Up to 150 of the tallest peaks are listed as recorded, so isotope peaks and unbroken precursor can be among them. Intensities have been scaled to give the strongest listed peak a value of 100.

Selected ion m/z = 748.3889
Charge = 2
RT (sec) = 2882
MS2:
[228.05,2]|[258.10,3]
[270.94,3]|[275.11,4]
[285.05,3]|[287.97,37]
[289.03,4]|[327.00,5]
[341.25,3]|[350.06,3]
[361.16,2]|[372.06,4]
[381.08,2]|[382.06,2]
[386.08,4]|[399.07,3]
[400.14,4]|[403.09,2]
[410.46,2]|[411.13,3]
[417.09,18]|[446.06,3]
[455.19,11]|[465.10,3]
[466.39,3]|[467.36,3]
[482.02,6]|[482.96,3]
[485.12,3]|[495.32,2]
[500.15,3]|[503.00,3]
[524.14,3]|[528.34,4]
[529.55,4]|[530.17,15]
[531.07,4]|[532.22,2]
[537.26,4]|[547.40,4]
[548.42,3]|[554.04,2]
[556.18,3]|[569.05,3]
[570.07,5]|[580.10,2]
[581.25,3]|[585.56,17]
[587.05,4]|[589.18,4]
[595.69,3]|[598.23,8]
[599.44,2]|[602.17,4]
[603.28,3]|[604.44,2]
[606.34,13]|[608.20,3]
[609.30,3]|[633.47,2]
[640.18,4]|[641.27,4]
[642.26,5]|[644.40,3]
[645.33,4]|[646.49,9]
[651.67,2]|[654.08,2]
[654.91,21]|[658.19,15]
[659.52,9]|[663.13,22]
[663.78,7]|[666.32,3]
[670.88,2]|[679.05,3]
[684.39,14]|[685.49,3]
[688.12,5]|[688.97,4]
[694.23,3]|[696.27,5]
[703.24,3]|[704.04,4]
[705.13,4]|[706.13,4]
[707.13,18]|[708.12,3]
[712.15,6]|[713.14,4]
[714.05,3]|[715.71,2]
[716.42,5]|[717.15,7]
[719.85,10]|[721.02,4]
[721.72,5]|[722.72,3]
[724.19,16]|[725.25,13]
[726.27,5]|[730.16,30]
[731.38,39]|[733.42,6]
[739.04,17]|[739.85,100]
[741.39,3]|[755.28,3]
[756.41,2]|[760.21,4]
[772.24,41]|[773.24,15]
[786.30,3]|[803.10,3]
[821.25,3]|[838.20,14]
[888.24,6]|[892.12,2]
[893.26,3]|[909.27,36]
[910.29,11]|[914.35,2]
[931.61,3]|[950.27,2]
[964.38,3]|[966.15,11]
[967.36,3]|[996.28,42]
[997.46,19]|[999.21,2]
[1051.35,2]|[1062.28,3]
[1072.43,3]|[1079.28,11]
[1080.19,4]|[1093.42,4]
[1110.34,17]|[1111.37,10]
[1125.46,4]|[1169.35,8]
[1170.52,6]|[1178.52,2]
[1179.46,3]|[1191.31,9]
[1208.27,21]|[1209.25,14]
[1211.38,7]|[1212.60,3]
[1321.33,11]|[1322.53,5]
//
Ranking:
- GLNTNSHNQLEIR	confident, 99%
Modified residues: none | Elemental formula: C61H102N22O22 | Theoretical neutral mass: 1494.7539 Da | Mass error: +6.2 ppm | Bonds covered: 12 of 12 | Protein match: Serine endoprotease DegS (degS, P0AEE4) | Organism: Escherichia coli
Fragment annotation:
285.05,b3
287.97,y2
386.08,b4
399.07,y3-H2O
417.09,y3
455.19,y7^2
482.02,b5-H2O
500.15,b5
530.17,y4
531.07,y4 13C
569.05,b6-H2O
570.07,b6-NH3
587.05,b6
606.34,y10^2
640.18,y5-H2O
658.19,y5
663.13,y11^2
706.13,b7-H2O
707.13,b7-NH3
708.12,b7-NH3 13C
719.85,y12^2
724.19,b7
739.04,prec-H2O^2
772.24,y6
773.24,y6 13C
838.20,b8
909.27,y7
910.29,y7 13C
966.15,b9
996.28,y8
997.46,y8 13C
1062.28,b10-NH3
1079.28,b10
1080.19,b10 13C
1110.34,y9
1111.37,y9 13C
1191.31,b11-NH3
1208.27,b11
1209.25,b11 13C
1211.38,y10
1321.33,b12
1322.53,b12 13C

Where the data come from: Material from Escherichia coli was analysed. Conditions of this sample: material: cells. Peptides were generated by digestion with trypsin. MS/MS on LTQ Orbitrap Elite, fragmentation by CID. Fragment masses are of low resolution, good to about 0.5 m/z.